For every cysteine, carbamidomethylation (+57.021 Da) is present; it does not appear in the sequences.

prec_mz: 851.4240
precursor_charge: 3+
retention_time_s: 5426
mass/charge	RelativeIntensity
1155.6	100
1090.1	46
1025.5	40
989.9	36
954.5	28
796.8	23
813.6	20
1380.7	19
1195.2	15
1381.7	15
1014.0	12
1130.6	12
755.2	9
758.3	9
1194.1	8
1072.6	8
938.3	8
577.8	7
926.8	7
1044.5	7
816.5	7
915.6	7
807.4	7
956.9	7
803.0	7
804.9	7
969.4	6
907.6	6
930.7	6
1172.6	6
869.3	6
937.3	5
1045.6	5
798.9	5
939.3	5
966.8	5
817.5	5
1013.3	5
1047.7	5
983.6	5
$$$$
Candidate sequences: {"DKMEAAGLVEKPEPPRQFSFEF": "fairly high"}
Error: +3.3 ppm
Share of listed intensity explained: 45%
Bonds covered: 7 of 21
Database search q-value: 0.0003
From protein: Uncharacterized ABC transporter ATP-binding protein C16H5.08c (SPBC16H5.08c, O42943)
Protein positions: 356-377
Precursor neutral mass: 2551.250 Da
Order not fixed by the main ion series: D1-K2, M3-A5, A6-L8, P12-E21
Fragment matches: 1155.6 [y20 2+] | 989.9 [y17 2+] | 796.8 [b21 3+ or b15 2+] | 1380.7 [y11] | 1381.7 [y11 M+1] | 755.2 [y12 2+] | 1194.1 [b21 2+] | 1044.5 [b10] | 816.5 [b8] | 915.6 [b9] | 1172.6 [b11] | 869.3 [y14 2+] | 1045.6 [b10 M+1]

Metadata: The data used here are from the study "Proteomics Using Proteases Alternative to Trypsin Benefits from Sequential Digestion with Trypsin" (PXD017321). The sample was prepared from Schizosaccharomyces pombe OY26. Sample details: strain: oy26; material: whole cell lysate; extract: in-gel digest with AspN. Proteins were digested with Asp-N. Mass spectrometer LTQ Orbitrap Elite, fragmentation CID. Fragments were measured at unit resolution, so match them within 0.5 m/z.